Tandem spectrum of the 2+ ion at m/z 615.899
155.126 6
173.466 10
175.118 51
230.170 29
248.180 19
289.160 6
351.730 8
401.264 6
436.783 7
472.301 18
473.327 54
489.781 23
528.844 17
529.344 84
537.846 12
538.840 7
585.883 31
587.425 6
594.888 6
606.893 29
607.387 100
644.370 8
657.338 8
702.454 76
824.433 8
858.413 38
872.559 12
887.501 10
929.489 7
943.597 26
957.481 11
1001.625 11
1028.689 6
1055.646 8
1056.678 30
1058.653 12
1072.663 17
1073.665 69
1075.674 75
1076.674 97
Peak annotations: [(175.118, "y1"), (230.170, "tag ion"), (436.783, "b4(2+)"), (472.301, "b5(2+)"), (528.844, "b6(2+)"), (529.344, "y5"), (587.425, "b1"), (606.893, "precursor-H2O(2+)"), (607.387, "precursor-NH3(2+)"), (644.370, "y6"), (702.454, "b2"), (872.559, "b4"), (943.597, "b5"), (1028.689, "a6"), (1056.678, "b6")]
Leading candidate: (+229.16)-K(+229.16)DVAALR
Certainty: 98%
PTMs: a TMT 6/10/11-plex tag on the N-terminus and a TMT 6/10/11-plex tag on K1
Backbone bonds with an ion: 5 of 6
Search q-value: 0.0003
Protein match: 60S ribosomal protein l9-like protein (CTHT_0009740, G0S0E5)
Position in protein: 100-106
Taxon: Chaetomium thermophilum
Measured neutral mass: 1229.783 Da
Order not shown by the fragments: V3-A4

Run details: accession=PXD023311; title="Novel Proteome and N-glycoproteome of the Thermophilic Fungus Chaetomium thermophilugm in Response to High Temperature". The sample derives from Thermochaetoides thermophila. Experimental condition: strain: CGMCC 3.17990; material: mycelium; medium: CCM medium; time: 3 days growth; temperature: 30, 50 and 55 °C mixed in one TMT set; fraction: 17. Proteins were cut into peptides with trypsin. Which instrument and fragmentation? Q Exactive Plus and HCD.